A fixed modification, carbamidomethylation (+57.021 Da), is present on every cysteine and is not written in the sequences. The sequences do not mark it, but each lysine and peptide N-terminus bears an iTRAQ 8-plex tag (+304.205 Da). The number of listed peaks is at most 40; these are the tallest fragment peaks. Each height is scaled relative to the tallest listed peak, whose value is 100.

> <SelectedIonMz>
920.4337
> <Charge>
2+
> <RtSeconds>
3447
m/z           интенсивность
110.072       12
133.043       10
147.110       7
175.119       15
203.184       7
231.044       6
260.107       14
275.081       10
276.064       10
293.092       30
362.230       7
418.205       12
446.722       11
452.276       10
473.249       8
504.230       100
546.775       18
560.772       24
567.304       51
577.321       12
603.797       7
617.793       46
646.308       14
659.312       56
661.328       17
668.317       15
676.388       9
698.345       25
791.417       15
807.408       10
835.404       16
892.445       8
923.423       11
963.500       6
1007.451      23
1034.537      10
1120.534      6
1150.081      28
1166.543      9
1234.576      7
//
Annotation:
504.230 → b_6²⁺
659.312 → b_9-H2O²⁺
567.304 → b_2
617.793 → b_8²⁺
293.092 → y_2
698.345 → b_3
560.772 → b_7²⁺
1007.451 → b_6
835.404 → b_4
668.317 → b_9²⁺
260.107 → internal-VC
110.072 → immonium H
133.043 → immonium C(cam)
275.081 → y_2-H2O
452.276 → b_1
276.064 → y_2-NH3
807.408 → a_4
1234.576 → b_8
1120.534 → b_7
Candidate sequences:
#1 FDMHGDINTIVCN (confidence 0.99)
PTMs: only the fixed ones
Formula: C71[13C]7H122N21[15N]O25S2
Monoisotopic mass: 1838.8598 Da
Backbone bonds with an ion: 9 of 12
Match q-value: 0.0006
Order taken from the database: G5-D6, I10-V11, C12-N13

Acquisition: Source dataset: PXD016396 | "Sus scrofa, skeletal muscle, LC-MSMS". The biological material was derived from Sus scrofa domesticus. Recorded for this sample: run type: fraction series; strain: Duroc x Landrace x Large White crossbred; material: longissimus dorsi skeletal muscle; multiplexed diets: control (1.31% lysine), lysine deficiency (0.83% lysine), lysine rescue, pooled reference; fraction: 14. The proteins were cleaved with trypsin. The instrument was Orbitrap Fusion, and the fragmentation method was HCD.